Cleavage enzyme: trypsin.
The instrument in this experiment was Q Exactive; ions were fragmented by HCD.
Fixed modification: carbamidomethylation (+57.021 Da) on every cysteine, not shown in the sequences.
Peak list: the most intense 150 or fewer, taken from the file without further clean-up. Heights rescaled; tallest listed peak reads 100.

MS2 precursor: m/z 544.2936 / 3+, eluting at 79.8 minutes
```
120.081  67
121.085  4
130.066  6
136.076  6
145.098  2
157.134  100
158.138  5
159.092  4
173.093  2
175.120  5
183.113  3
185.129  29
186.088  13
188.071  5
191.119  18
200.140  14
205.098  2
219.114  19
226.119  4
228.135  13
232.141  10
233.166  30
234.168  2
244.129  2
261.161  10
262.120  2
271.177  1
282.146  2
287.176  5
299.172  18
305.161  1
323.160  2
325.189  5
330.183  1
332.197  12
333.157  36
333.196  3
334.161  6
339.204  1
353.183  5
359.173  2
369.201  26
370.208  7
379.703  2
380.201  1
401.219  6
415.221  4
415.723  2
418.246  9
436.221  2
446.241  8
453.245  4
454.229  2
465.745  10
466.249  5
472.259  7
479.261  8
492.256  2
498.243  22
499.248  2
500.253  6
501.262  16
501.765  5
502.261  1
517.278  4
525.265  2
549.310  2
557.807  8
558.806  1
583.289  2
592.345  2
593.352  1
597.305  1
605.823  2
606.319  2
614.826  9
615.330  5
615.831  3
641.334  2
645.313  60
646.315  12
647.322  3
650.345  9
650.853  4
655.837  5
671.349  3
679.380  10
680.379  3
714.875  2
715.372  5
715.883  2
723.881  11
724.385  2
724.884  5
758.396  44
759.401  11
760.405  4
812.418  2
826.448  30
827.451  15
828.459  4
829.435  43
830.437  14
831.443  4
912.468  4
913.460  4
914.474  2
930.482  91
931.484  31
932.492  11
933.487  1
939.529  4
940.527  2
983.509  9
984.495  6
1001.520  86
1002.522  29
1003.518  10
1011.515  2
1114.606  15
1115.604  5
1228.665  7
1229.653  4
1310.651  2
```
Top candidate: AIFANLATALFEHGR
Conf.: 99%
Mods: none | Elemental formula: C75H115N21O20 | Intensity explained: 84% | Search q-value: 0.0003 | Neutral mass: 1629.859 Da | Residues the ladder does not order: A1-I2
Ions assigned: 157.13 [a2]; 930.48 [y8]; 1001.52 [y9]; 120.08 [imm. F]; 645.31 [y5]; 758.40 [y6]; 829.44 [y7]; 333.16 [internal-FAN]; 931.48 [y8 isotope]; 233.17 [internal-IF-CO]; 185.13 [b2]; 1002.52 [y9 isotope]; 369.20 [y3]; 498.24 [y4]; 219.11 [internal-FA]; 191.12 [internal-FA-CO]; 299.17 [internal-ANL]; 501.26 [y9++]; 1114.61 [y10]; 830.44 [y7 isotope]; 200.14 [internal-NL-CO]; 228.14 [internal-NL]; 186.09 [internal-AN]; 646.32 [y5 isotope]; 332.20 [b3]; 932.49 [y8 2nd isotope]; 759.40 [y6 isotope]; 723.88 [y13++]; 232.14 [y2]; 261.16 [internal-IF]; 465.75 [y8++]; 1003.52 [y9 2nd isotope]; 650.35 [y12++]; 983.51 [y9-H2O]; 614.83 [y11++]; 446.24 [internal-IFAN]; 557.81 [y10++]; 370.21 [internal-ANLA]; 500.25 [b5-NH3]; 984.50 [y9-NH3]; 334.16 [internal-FAN isotope]; 158.14 [a2 isotope]; 715.37 [y13-NH3++]; 501.77 [y9++ isotope]; 1115.60 [y10 isotope]; 615.33 [y11++ isotope]; 466.25 [y8++ isotope]; 175.12 [y1]; 415.22 [y7++]; 226.12 [internal-ATA-H2O]; 760.41 [y6 2nd isotope]; 121.09 [imm. F isotope]; 517.28 [b5]; 831.44 [y7 2nd isotope]; 913.46 [y8-NH3]; 650.85 [y12++ isotope]; 912.47 [y8-H2O]; 647.32 [y5 2nd isotope]; 615.83 [y11++ 2nd isotope]; 234.17 [internal-IF-CO isotope]; 492.26 [y9-H2O++]; 606.32 [y11-NH3++]; 499.25 [y4 isotope]; 605.82 [y11-H2O++]; 714.88 [y13-H2O++]; 173.09 [internal-AT]; 415.72 [y7++ isotope]; 145.10 [internal-AT-CO]; 323.16 [y5++]; 244.13 [internal-ATA]; 724.39 [y13++ isotope]; 379.70 [y6++]; 380.20 [y6++ isotope]; 933.49 [y8 3rd isotope]